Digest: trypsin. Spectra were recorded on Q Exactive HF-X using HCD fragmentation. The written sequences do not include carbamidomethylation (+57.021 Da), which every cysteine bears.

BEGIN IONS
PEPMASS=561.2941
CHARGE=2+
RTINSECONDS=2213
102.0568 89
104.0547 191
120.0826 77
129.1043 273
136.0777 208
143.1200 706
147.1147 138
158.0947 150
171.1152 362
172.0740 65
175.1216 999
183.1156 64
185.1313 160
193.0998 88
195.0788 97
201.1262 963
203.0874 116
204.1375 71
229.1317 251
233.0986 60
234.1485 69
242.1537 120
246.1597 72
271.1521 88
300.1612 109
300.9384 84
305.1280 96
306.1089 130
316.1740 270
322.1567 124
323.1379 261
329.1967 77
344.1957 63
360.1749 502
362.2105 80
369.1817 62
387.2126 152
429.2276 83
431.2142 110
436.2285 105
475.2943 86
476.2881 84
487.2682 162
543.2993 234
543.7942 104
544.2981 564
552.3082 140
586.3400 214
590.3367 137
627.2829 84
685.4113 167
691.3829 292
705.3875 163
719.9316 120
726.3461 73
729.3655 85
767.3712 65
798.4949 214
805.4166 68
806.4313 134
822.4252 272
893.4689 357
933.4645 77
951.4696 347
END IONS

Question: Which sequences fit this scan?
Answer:
1. GIEMTNSTIR (99%)

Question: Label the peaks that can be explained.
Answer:
175.1216: y(1)+
143.1200: a(2)+
171.1152: b(2)+
951.4696: y(8)+
691.3829: y(6)+
822.4252: y(7)+
104.0547: imm(M)
158.0947: y(1)-NH3+
590.3367: y(5)+
300.1612: b(3)+
102.0568: imm(E)
476.2881: y(4)+
933.4645: y(8)-H2O+

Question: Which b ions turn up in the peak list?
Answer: b2 and b3.

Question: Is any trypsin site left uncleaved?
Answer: No.

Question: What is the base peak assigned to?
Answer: That's y(1)+ at m/z 175.1216, in other words the last residue (R), charge 1+.